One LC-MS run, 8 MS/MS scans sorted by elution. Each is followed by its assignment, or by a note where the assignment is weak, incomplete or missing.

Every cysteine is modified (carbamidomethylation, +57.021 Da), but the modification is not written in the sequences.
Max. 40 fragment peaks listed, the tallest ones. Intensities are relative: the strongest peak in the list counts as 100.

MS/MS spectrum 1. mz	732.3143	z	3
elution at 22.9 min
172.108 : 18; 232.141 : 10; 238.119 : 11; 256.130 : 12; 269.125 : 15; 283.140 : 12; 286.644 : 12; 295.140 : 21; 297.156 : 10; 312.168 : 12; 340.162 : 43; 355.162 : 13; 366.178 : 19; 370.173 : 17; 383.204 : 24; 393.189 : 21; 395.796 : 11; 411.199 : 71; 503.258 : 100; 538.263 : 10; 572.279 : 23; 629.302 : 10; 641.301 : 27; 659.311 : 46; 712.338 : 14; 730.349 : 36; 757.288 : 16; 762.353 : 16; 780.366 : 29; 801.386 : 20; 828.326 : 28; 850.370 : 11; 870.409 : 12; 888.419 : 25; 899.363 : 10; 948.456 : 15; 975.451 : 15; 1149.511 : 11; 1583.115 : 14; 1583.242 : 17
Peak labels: 232.141: y2 +GR; 503.258: y5 +PSS; 757.288: y7 +SS[+79.9663]; 828.326: y8 +A; 899.363: y9 +A; 269.125: b4; 340.162: b5 +A; 411.199: b6 +A; 780.366: b11; 948.456: b13 +PA; 572.279: y6-H3PO4; 286.644: y6-H3PO4++; 659.311: y7-H3PO4; 730.349: y8-H3PO4; 801.386: y9-H3PO4; 888.419: y10-H3PO4; 975.451: y11-H3PO4; 1149.511: y13-H3PO4; 393.189: b6-H2O; 762.353: b11-H2O; 312.168: a5; 383.204: a6; 238.119: internal ASP-H2O; 256.130: internal ASP; 283.140: internal GPGA; 297.156: internal PGAA; 370.173: internal PGGAS
Proposed peptides:
1. GGPGAAPGGASPASSSSAASS[+79.9663]PSSGR, probability 90%

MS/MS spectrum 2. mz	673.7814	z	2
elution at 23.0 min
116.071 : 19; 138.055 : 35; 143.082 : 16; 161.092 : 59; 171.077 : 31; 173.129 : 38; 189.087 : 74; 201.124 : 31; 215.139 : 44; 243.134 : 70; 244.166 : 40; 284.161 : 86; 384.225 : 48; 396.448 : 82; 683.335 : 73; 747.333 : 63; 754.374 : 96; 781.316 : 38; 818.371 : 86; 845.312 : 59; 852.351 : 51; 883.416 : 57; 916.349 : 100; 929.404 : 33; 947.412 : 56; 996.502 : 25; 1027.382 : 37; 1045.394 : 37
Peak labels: 244.166: y2 +PK; 845.312: y7; 916.349: y8 +A; 1045.394: y9 +E; 189.087: b2 +TS; 384.225: y4-H3PO4; 747.333: y7-H3PO4; 781.316: y7-CH4SO; 818.371: y8-H3PO4; 852.351: y8-CH4SO; 947.412: y9-H3PO4; 1027.382: y9-H2O; 171.077: b2-H2O; 284.161: b3-H2O; 161.092: a2; 173.129: internal SL-CO; 201.124: internal SL; 215.139: internal LE-CO; 243.134: internal LE
Proposed peptides:
1. TSLEASM[+15.9949]EAS[+79.9663]PK, probability 99%

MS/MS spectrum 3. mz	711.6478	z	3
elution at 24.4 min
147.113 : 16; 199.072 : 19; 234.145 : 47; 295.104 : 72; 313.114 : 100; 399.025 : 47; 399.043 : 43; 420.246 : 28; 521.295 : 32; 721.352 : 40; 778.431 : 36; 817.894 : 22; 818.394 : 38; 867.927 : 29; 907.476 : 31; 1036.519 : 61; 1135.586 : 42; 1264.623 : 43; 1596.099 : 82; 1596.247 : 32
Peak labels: 147.113: y1 +K; 234.145: y2 +S; 420.246: y4 +SV; 521.295: y5 +T; 778.431: y7 +KE; 907.476: y8 +E; 1036.519: y9 +E; 1135.586: y10 +V; 1264.623: y11 +E; 817.894: y15-H3PO4++; 199.072: b2-NH3; 313.114: b3-NH3; 818.394: y15-H3PO4++ M+1
Proposed peptides:
1. QSNAS[+79.9663]SDVEVEEKETSVSK, probability 50%
2. QSNASS[+79.9663]DVEVEEKETSVSK, probability 50%
Positional isomers that this scan does not fully resolve.

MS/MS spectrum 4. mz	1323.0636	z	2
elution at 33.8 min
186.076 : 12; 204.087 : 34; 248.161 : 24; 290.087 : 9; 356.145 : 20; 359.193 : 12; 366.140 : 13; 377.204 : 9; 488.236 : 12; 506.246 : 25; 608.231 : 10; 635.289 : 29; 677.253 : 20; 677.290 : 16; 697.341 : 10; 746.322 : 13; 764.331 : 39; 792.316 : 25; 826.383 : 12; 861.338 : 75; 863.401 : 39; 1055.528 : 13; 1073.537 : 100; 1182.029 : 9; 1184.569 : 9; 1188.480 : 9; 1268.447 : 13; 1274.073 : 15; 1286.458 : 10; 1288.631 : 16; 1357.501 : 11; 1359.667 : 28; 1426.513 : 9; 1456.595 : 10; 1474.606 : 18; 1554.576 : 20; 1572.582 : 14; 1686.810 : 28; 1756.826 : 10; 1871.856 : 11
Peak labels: 248.161: y2 +TK; 377.204: y3 +E; 506.246: y4 +E; 635.289: y5 +E; 764.331: y6 +E; 863.401: y7 +V; 1073.537: y9 +PI; 1288.631: y11 +SQ; 1359.667: y12 +A; 1686.810: y15 +PTE; 677.290: b6; 792.316: b7 +D; 1286.458: b11; 1357.501: b12 +A; 1572.582: b14 +SQ; 359.193: y3-H2O; 488.236: y4-H2O; 746.322: y6-H2O; 1055.528: y9-H2O; 1184.569: y10-NH3; 1182.029: y21-H3PO4++; 861.338: b8-H3PO4; 1188.480: b11-H3PO4; 1268.447: b11-H2O; 1426.513: b13-H2O; 1474.606: b14-H3PO4; 1554.576: b14-H2O; 1274.073: precursor-H3PO4++; 356.145: internal PEE; 608.231: internal PEEHD; 697.341: internal PIVEEE
Proposed peptides:
1. [+42.0106]-AAPEEHDS[+79.9663]PTEASQPIVEEEETK, probability 99%

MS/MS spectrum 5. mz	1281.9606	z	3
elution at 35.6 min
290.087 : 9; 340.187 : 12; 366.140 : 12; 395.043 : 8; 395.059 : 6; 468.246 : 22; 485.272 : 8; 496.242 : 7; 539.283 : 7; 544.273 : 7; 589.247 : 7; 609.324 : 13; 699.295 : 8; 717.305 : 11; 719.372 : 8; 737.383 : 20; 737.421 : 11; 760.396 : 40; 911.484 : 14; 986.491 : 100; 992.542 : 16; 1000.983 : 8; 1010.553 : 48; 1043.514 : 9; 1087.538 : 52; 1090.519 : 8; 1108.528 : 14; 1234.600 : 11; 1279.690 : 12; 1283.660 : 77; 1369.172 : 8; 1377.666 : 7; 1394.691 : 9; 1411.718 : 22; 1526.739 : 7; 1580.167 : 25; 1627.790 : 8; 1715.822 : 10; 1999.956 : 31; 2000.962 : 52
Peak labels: 760.396: y7; 986.491: y9 +PE; 1087.538: y10 +T; 544.273: y10++; 1283.660: y12 +PV; 1411.718: y13 +Q; 1526.739: y14 +D; 1627.790: y15 +T; 1999.956: y19; 1108.528: b10; 1377.666: b13 +PTA; 1394.691: y13-NH3; 485.272: b5-H3PO4; 911.484: b9-H3PO4; 1010.553: b10-H3PO4; 1090.519: b10-H2O; 1279.690: b13-H3PO4; 340.187: internal PEL; 468.246: internal PELQ; 496.242: internal PTAPE; 589.247: internal PSTSTD; 609.324: internal PTAPEL; 2000.962: y19 M+1
Proposed peptides:
1. SSVKT[+79.9663]PETVVPTAPELQPSTSTDQPVTPEPTSQATR, probability 40%
2. S[+79.9663]SVKTPETVVPTAPELQPSTSTDQPVTPEPTSQATR, probability 25%
3. SS[+79.9663]VKTPETVVPTAPELQPSTSTDQPVTPEPTSQATR, probability 15%
4. SSVKTPET[+79.9663]VVPTAPELQPSTSTDQPVTPEPTSQATR, probability 10%
Positional isomers that this scan does not fully resolve.

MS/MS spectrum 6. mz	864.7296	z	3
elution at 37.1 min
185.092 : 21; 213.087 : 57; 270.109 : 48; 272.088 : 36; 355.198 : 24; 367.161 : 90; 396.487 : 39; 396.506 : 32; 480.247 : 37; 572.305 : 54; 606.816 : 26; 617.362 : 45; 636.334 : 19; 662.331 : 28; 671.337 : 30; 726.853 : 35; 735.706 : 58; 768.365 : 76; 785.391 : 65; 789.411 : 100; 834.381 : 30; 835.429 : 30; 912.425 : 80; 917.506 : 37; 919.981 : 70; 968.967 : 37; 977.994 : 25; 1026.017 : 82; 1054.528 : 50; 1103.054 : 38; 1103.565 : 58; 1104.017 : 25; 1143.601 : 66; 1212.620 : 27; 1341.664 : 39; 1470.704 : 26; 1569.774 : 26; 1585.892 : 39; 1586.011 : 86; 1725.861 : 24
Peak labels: 617.362: y5; 789.411: y7 +GD; 917.506: y8 +K; 1143.601: y10 +PE; 572.305: y10++; 834.381: y14++; 912.425: y16++ +GV; 968.967: y17++ +I; 768.365: y21+++; 1212.620: y11-H3PO4; 606.816: y11-H3PO4++; 1341.664: y12-H3PO4; 671.337: y12-H3PO4++; 1470.704: y13-H3PO4; 1569.774: y14-H3PO4; 785.391: y14-H3PO4++; 1725.861: y16-H3PO4; 919.981: y17-H3PO4++; 1026.017: y19-H3PO4++; 1054.528: y20-H3PO4++; 1103.054: y21-H3PO4++; 272.088: b3-H2O; 185.092: internal DP-CO; 213.087: internal DP; 270.109: internal DPG; 355.198: internal PEK; 367.161: internal DPGP; 480.247: internal PGPDI; 1103.565: y21-H3PO4++ M+1
Proposed peptides:
1. SSDPGPDIGVVEES[+79.9663]PEKGDEISLR, probability 99%

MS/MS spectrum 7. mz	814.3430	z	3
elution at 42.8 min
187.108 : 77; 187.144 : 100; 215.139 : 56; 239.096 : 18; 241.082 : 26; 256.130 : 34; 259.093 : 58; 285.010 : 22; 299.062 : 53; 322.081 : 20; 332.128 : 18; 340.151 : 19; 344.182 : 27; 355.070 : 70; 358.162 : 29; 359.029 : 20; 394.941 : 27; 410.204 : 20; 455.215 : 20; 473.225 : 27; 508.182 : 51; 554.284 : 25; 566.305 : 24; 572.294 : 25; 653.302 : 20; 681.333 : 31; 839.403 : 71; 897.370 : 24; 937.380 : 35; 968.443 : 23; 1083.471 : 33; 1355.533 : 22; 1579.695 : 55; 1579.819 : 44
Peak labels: 187.108: y2 +PA; 508.182: y5 +PGS[+79.9663]; 937.380: y9; 215.139: b2 +TL; 344.182: b3 +E; 473.225: b4 +E; 572.294: b5 +V; 256.130: y3-H3PO4; 410.204: y5-H3PO4; 566.305: y6-H3PO4; 681.333: y7-H3PO4; 839.403: y9-H3PO4; 968.443: y10-H3PO4; 1083.471: y11-H3PO4; 455.215: b4-H2O; 554.284: b5-H2O; 187.144: a2; 241.082: internal EE-H2O; 259.093: internal EE; 322.081: internal PGS[+79.9663]; 332.128: internal MAE; 340.151: internal EEV-H2O; 358.162: internal EEV
Proposed peptides:
1. TLEEVVMAEEEDEGTDRPGS[+79.9663]PA, probability 99%

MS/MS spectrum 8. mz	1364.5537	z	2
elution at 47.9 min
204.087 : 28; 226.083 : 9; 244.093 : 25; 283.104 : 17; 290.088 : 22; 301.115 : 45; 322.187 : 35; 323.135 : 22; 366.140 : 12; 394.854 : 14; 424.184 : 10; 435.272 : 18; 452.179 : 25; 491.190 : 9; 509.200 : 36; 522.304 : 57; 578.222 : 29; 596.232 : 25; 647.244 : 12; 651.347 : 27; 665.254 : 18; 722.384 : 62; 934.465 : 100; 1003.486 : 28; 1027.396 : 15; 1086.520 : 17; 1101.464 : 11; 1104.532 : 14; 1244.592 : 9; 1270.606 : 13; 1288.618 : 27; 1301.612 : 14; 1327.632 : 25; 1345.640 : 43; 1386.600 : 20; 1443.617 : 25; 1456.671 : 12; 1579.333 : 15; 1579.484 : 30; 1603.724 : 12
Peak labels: 322.187: y2 +FR; 435.272: y3 +L; 522.304: y4 +S; 651.347: y5 +E; 722.384: y6 +A; 934.465: y8 +PD; 1101.464: y9 +S[+79.9663]; 1386.600: y12 +PST; 1443.617: y13 +G; 323.135: b3 +[-17.0265]-QPN; 452.179: b4 +E; 509.200: b5 +G; 596.232: b6 +S; 1027.396: b10; 1003.486: y9-H3PO4; 1104.532: y10-H3PO4; 1288.618: y12-H3PO4; 1345.640: y13-H3PO4; 1603.724: y15-H3PO4; 491.190: b5-H2O; 578.222: b6-H2O; 665.254: b7-H2O; 424.184: a4; 226.083: internal NE-H2O; 244.093: internal NE; 283.104: internal NEG-H2O; 301.115: internal NEG
Proposed peptides:
1. [-17.0265]-QPNEGSSSQEEEGPSTS[+79.9663]PDAESLFR, probability 99%

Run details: The sample analysed here came from Homo sapiens. The study examines how the DNA double strand break inducer etoposide changes phosphorylation of the NF-kB subunit RelA and its binding partners over time in U2OS cells. HA-RelA was immunoprecipitated from cells treated with etoposide for 30, 60 or 120 min or with DMSO vehicle, with three biological replicates each. Phosphopeptides were then quantified label-free. Recorded for this sample: strain: U2OS; material: cells; genotype: stable HA-RelA expression; treatment: vehicle (DMSO); dose: 0.1% DMSO; time: 120 min; medium: DMEM with 10% FBS; extract: anti-HA RelA immunoprecipitation, TiO2 phosphopeptide enrichment. Proteins were proteolysed with trypsin. Note that the data were acquired on Q Exactive HF with HCD fragmentation.